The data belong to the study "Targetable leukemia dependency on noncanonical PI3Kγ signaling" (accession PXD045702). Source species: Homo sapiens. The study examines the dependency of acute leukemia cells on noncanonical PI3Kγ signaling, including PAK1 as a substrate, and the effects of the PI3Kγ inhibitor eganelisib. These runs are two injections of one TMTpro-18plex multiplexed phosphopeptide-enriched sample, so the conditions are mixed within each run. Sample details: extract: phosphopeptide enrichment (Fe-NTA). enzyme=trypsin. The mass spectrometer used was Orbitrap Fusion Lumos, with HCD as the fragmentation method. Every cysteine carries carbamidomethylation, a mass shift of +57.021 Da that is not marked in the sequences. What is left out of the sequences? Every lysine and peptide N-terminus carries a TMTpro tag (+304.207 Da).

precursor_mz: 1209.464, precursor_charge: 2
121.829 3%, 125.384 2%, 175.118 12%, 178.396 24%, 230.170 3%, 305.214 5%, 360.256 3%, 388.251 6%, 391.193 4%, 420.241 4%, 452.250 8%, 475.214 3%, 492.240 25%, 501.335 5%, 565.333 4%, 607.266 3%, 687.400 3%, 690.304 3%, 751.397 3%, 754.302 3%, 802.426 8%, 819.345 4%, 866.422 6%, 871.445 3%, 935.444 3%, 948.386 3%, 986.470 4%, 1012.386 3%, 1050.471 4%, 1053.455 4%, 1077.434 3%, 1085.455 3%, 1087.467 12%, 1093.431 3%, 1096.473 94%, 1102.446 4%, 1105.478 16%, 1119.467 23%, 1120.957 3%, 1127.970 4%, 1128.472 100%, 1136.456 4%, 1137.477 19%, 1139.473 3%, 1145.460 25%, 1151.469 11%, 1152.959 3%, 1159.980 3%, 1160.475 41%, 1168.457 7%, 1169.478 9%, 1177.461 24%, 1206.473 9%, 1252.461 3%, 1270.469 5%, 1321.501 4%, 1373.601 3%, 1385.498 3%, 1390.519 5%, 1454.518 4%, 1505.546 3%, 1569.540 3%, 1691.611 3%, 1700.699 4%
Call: M[Oxidation]LGEDS[Phospho]DEEEEM[Oxidation]DTSER (confidence 99%)
Formula: C84[13C]7H146N21[15N]2O47PS2; Monoisotopic mass: 2416.9096 Da; Intensity explained: 33%; Backbone bonds with an ion: 12 of 16; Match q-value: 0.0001; Protein's organism: Homo sapiens; Neutral mass: 2416.913 Da
What each peak is: {"p-98^2": 1160.475, "y4": 492.240, "p-64^2": 1177.461, "y1": 175.118, "y10-64": 1206.473, "b5-64": 802.426, "b1": 452.250, "b5": 866.422, "intact tag": 305.214, "y10": 1270.469, "b2-64": 501.335, "y11-64": 1321.501, "y12-98": 1454.518, "y3": 391.193, "b2": 565.333, "y7-64": 819.345, "b7-98": 1050.471, "y8": 1012.386, "b4-64": 687.400, "y9-64": 1077.434, "y8-64": 948.386, "b6-98": 935.444, "y4-17": 475.214, "y10-18": 1252.461, "y11": 1385.498, "b4": 751.397, "y5": 607.266, "y6-64": 690.304, "y13-98": 1569.540, "y6": 754.302}